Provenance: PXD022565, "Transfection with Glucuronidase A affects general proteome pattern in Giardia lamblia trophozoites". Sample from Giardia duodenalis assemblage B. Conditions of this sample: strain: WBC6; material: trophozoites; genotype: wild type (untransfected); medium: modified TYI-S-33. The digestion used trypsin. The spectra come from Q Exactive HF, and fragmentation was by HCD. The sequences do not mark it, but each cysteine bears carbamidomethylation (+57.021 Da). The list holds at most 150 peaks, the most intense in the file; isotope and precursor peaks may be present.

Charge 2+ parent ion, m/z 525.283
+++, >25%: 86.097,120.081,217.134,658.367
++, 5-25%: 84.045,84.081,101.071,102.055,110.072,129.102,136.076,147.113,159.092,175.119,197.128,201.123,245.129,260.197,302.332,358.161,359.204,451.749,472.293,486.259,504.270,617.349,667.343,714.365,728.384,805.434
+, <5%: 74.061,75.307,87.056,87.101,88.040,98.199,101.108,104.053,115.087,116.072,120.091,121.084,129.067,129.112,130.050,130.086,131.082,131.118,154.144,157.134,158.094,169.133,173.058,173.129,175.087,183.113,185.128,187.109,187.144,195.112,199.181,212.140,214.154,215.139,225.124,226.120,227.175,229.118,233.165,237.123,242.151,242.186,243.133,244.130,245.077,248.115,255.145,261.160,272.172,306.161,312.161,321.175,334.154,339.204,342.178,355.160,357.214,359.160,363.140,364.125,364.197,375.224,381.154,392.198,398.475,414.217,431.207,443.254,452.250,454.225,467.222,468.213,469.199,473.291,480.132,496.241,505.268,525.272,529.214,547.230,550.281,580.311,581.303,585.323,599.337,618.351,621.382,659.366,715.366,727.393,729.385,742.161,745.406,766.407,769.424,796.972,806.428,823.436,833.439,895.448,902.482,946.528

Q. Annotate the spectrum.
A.
L/I immonium: 86.097
F immonium: 120.081
a2: 217.134
y5: 658.367
y6: 805.434
b2: 245.129
internal IS: 201.123
y4: 472.293
y1: 175.119
y3: 359.204
y7++: 451.749
W immonium: 159.092
L/I immonium isotope: 87.101
y7: 902.482
y2: 272.172
y5 isotope: 659.366
internal PFW: 431.207
internal IS-CO: 173.129
internal FW: 334.154
internal IS-H2O: 183.113
y2-NH3: 255.145
y3-NH3: 342.178
y7++ isotope: 452.250
b3: 392.198
R immonium: 129.112
internal FW-CO: 306.161
F immonium isotope: 121.084
y1-NH3: 158.094
y5-NH3++: 321.175

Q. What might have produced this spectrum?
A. FPFWISPR
ID confidence: near certain, 99%

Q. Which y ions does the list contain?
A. y1, y2, y3, y4, y5, y6 and y7.

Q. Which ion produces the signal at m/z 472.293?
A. That peak, m/z 472.293, is y4: the last 4 residues (ISPR), charge 1+.